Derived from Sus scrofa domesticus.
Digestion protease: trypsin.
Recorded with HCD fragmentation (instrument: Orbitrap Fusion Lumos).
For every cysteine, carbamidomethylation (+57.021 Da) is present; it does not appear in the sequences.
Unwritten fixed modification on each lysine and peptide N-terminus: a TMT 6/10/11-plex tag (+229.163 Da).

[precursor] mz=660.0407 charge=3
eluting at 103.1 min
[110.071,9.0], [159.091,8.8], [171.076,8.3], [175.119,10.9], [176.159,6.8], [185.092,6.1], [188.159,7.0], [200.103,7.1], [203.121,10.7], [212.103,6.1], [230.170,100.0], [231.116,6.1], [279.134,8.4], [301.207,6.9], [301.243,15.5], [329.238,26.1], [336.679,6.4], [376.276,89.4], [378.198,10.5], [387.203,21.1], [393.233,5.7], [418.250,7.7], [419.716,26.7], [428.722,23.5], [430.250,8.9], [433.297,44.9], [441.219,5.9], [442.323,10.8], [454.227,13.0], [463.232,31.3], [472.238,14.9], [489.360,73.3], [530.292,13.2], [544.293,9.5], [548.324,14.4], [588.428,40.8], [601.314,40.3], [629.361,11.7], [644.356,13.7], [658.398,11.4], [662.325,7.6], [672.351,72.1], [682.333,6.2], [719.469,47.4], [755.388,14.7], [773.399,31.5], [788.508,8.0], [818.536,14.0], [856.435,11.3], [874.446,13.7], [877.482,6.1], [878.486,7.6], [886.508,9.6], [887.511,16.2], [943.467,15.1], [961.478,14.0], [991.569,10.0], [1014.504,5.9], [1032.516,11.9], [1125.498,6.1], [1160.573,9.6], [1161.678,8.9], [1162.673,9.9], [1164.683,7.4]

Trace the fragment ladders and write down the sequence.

Precursor m/z = 660.0407, charge = 3+, neutral mass = 1977.100 Da.

With water plus a proton (19.018) as the starting point, the y ladder from the C-terminus reads:
y1 376.276: +357.258 = K(+229.16)
y2 489.360: +113.084 = L/I
y3 588.428: +99.068 = V
y4 719.469: +131.041 = M
y5 818.536: +99.067 = V
From the last y ion to the whole peptide (MH+): 1159.57 = an unassigned stretch

b ions, from the N-terminus, starting at a proton (1.007):
b1 301.207: +300.200 = A with the terminal +229.16
b2 430.250: +129.043 = E
b? 544.293: +114.043 = possibly N, or G + G
b? 601.314: +57.021 = G
b? 672.351: +71.037 = A
b? 773.399: +101.048 = T
b? 874.446: +101.047 = T
b? 961.478: +87.032 = S
b? 1032.516: +71.038 = A
b? 1160.573: +128.057 = Q

Result: AE[gap 114.043]GATTSAQVMVLK, incomplete where a mass is shown. L stands for leucine or isoleucine, which have the same mass.

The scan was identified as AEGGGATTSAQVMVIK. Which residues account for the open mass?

Gap 114.043 -> GG (114.043)
Calculated mass 1977.097 Da; observed 1977.100 Da.

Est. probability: 99%
Ions assigned:
mz,ion
376.276,y1
489.360,y2
588.428,y3
719.469,y4
818.536,y5
301.207,b1
430.250,b2
544.293,b4
601.314,b5
672.351,b6
773.399,b7
874.446,b8
961.478,b9
1032.516,b10
1160.573,b11
755.388,b7-H2O
856.435,b8-H2O
943.467,b9-H2O
1014.504,b10-H2O
644.356,a6
200.103,int AQ
203.121,int VM-CO
231.116,int VM
230.170,tag ion